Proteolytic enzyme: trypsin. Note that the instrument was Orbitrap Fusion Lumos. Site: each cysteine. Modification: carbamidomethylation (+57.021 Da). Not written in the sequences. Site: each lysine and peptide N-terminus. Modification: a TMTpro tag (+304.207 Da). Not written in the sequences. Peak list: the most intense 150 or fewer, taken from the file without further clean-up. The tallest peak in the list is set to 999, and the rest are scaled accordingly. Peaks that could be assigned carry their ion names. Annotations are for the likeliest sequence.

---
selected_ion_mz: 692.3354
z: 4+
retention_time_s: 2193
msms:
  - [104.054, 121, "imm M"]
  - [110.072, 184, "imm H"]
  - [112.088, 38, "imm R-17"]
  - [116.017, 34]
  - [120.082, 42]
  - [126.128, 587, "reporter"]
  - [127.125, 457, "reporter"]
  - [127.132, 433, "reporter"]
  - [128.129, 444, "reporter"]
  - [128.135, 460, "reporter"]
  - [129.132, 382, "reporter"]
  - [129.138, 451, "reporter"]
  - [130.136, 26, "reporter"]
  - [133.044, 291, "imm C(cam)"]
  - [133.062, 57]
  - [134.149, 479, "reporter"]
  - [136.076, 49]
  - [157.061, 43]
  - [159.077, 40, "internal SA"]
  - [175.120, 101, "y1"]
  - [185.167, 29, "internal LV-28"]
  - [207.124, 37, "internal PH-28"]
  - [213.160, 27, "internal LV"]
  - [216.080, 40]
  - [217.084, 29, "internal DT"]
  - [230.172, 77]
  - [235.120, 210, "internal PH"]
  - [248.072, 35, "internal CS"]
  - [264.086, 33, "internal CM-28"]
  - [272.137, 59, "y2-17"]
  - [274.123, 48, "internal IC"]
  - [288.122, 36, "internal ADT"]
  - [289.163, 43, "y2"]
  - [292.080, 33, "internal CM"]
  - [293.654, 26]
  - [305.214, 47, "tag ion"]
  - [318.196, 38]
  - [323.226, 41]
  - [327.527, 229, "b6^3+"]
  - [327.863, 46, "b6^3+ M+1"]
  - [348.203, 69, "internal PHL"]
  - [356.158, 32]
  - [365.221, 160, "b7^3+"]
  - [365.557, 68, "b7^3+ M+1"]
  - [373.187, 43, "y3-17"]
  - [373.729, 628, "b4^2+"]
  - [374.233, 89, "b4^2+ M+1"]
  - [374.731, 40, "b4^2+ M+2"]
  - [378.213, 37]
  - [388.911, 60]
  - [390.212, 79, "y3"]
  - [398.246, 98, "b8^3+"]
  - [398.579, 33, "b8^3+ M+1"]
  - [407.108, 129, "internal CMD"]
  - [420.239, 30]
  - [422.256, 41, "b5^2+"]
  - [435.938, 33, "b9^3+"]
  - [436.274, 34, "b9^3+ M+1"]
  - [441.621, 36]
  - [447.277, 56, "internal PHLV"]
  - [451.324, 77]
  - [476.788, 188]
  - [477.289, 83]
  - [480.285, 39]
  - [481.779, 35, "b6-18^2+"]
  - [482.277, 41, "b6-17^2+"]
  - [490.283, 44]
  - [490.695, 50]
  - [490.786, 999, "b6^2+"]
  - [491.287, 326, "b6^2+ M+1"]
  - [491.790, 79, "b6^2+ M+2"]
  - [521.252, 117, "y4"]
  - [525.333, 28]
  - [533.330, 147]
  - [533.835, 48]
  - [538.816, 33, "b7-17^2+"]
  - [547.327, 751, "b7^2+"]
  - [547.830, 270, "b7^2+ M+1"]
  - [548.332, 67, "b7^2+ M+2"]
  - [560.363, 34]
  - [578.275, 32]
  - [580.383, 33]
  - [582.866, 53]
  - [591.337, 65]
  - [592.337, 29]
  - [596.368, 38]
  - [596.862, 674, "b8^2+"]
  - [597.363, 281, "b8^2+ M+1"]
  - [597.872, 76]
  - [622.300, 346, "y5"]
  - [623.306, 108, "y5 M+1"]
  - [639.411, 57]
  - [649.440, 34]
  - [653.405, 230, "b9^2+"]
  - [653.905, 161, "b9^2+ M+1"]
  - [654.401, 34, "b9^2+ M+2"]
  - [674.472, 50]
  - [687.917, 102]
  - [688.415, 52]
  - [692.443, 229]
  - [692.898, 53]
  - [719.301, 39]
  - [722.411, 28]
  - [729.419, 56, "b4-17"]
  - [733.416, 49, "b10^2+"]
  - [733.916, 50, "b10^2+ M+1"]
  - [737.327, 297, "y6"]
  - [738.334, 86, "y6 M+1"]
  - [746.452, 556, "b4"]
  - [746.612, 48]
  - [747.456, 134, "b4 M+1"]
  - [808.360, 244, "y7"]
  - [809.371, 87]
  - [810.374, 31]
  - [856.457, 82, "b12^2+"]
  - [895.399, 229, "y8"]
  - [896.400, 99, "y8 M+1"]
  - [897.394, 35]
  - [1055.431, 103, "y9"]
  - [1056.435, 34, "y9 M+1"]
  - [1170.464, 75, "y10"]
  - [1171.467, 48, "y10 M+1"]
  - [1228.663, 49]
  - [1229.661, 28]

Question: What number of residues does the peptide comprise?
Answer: 21 residues in total.

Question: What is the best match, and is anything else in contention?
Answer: RIGDPHLVICMDCSADTMTNR, probability 0.99